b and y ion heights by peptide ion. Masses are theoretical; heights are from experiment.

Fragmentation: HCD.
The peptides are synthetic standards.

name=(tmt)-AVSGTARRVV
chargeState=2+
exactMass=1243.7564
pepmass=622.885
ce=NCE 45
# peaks
118.086 [20] y1;
217.155 [40] y2;
301.207 [999] b1;
373.256 [480] y3;
400.276 [430] b2;
436.761 [160] b7++;
487.308 [180] b3;
514.812 [290] b8++;
529.357 [120] y4;
544.329 [200] b4;
564.346 [130] b9++;
600.394 [80] y5;
645.377 [430] b5;
716.414 [230] b6;
845.495 [150] y8;
872.515 [170] b7;
944.564 [80] y9;
1028.616 [110] b8

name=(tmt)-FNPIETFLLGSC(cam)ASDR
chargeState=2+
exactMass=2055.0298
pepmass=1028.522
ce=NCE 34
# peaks
175.119 [589] y1;
290.146 [30] y2;
377.178 [40] y3;
377.239 [659] b1;
448.215 [40] y4;
491.282 [999] b2;
588.334 [110] b3;
608.246 [30] y5;
695.278 [60] y6;
701.418 [170] b4;
752.299 [240] y7;
830.461 [290] b5;
865.383 [160] y8;
931.509 [120] b6;
978.467 [120] y9;
1078.577 [120] b7;
1125.536 [100] y10;
1191.661 [160] b8;
1226.583 [220] y11;
1304.745 [130] b9;
1355.626 [140] y12;
1361.767 [40] b10;
1468.710 [60] y13;
1565.763 [310] y14;
1679.806 [110] y15;
1881.925 [40] b15

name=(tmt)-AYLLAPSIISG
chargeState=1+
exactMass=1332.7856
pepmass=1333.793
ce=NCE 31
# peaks
301.207 [120] b1;
464.271 [310] b2;
573.324 [70] y6;
577.355 [639] b3;
644.361 [20] y7;
690.439 [949] b4;
761.476 [999] b5;
858.529 [10] b6;
945.561 [80] b7;
1058.645 [60] b8;
1171.729 [50] b9;
1258.761 [10] b10

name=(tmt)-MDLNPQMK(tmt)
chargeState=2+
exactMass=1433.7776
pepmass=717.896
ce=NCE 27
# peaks
361.211 [280] b1;
366.717 [30] y4++;
376.276 [420] y1;
476.238 [999] b2;
507.316 [210] y2;
589.322 [310] b3;
635.375 [70] y3;
703.365 [879] b4;
732.428 [969] y4;
800.417 [30] b5;
846.471 [190] y5;
928.476 [90] b6;
959.555 [290] y6;
1059.516 [70] b7;
1074.582 [120] y7

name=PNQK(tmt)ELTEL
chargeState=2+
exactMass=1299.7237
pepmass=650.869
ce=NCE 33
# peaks
132.102 [30] y1;
212.103 [450] b2;
261.145 [80] y2;
340.162 [260] b3;
349.213 [490] b4++;
362.192 [160] y3;
413.735 [999] b5++;
470.277 [659] b6++;
520.801 [350] b7++;
585.322 [789] b8++;
697.419 [220] b4;
826.462 [320] b5;
939.546 [360] b6;
961.577 [180] y6;
1040.594 [80] b7;
1089.635 [180] y7;
1203.678 [130] y8

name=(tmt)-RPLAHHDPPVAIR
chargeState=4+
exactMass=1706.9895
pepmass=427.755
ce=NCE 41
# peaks
175.119 [500] y1;
193.639 [40] b1++;
278.184 [190] y5++;
288.203 [80] y2;
298.708 [50] b3++;
314.526 [30] b6+++;
326.711 [100] y6++;
334.226 [140] b4++;
352.868 [240] b7+++;
359.240 [360] y3;
386.271 [150] b1;
402.756 [989] b5++;
458.309 [360] y4;
471.285 [110] b6++;
528.799 [300] b7++;
555.361 [999] y5;
596.408 [80] b3;
652.414 [629] y6;
667.445 [340] b4;
804.504 [250] b5

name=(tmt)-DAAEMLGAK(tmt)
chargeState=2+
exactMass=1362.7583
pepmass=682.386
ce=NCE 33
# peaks
345.197 [719] b1;
376.276 [939] y1;
416.234 [430] b2;
447.313 [350] y2;
487.271 [519] b3;
504.334 [969] y3;
616.314 [999] b4;
617.418 [609] y4;
747.354 [819] b5;
748.459 [559] y5;
860.439 [629] b6;
877.501 [430] y6;
917.460 [420] b7;
948.539 [350] y7;
988.497 [270] b8;
1019.576 [519] y8

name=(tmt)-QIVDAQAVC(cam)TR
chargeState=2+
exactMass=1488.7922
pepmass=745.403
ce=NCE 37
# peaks
175.119 [589] y1;
276.167 [90] y2;
358.229 [929] b1;
436.197 [90] y3;
471.313 [430] b2;
570.381 [270] b3;
685.408 [669] b4;
734.361 [70] y6;
756.445 [230] b5;
805.398 [999] y7;
884.504 [280] b6;
920.425 [340] y8;
955.541 [320] b7;
1019.494 [390] y9;
1054.609 [140] b8;
1132.578 [390] y10

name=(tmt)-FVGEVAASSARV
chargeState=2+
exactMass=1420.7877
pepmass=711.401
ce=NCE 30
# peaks
345.224 [20] y3;
377.239 [230] b1;
432.257 [10] y4;
476.307 [150] b2;
519.289 [20] y5;
533.328 [20] b3;
590.326 [30] y6;
652.862 [190] b11++;
661.363 [130] y7;
662.371 [999] b4;
760.431 [90] y8;
761.440 [100] b5;
832.477 [60] b6;
889.474 [20] y9;
903.514 [50] b7;
946.495 [160] y10;
990.546 [30] b8;
1045.564 [130] y11;
1148.615 [10] b10

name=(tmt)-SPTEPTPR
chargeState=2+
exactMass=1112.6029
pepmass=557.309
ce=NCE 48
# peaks
175.119 [307] y1;
272.172 [359] y2;
317.202 [909] b1;
470.272 [999] y4;
515.303 [333] b3;
599.315 [77] y5;
644.345 [897] b4;
700.362 [77] y6;
741.398 [115] b5;
797.415 [435] y7;
842.446 [90] b6

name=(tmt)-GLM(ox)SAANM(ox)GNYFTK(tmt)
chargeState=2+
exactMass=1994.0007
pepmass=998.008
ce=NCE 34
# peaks
287.192 [296] b1;
376.276 [999] y1;
400.276 [555] b2;
477.323 [629] y2;
547.311 [148] b3;
624.392 [481] y3;
634.343 [148] b4;
705.380 [185] b5;
776.417 [222] b6;
787.455 [259] y4;
890.460 [222] b7;
901.498 [111] y5;
958.520 [703] y6;
1105.555 [37] y7;
1290.635 [37] y9;
1361.672 [37] y10

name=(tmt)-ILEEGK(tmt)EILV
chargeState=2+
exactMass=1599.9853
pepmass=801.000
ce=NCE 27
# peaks
231.170 [20] y2;
343.254 [210] b1;
344.254 [20] y3;
456.338 [90] b2;
564.855 [60] b6++;
585.381 [100] b3;
629.376 [240] b7++;
629.876 [100] y9++;
685.918 [729] b8++;
714.424 [120] b4;
742.460 [999] b9++;
771.445 [20] b5;
830.555 [10] y5;
887.576 [90] y6;
1016.619 [70] y7;
1145.661 [70] y8;
1258.746 [120] y9

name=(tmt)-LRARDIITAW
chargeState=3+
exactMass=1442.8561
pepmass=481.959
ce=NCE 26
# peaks
205.097 [400] y1;
276.134 [133] y2;
421.264 [333] b5++;
477.806 [67] b6++;
534.348 [133] b7++;
584.872 [400] b8++;
620.390 [999] b9++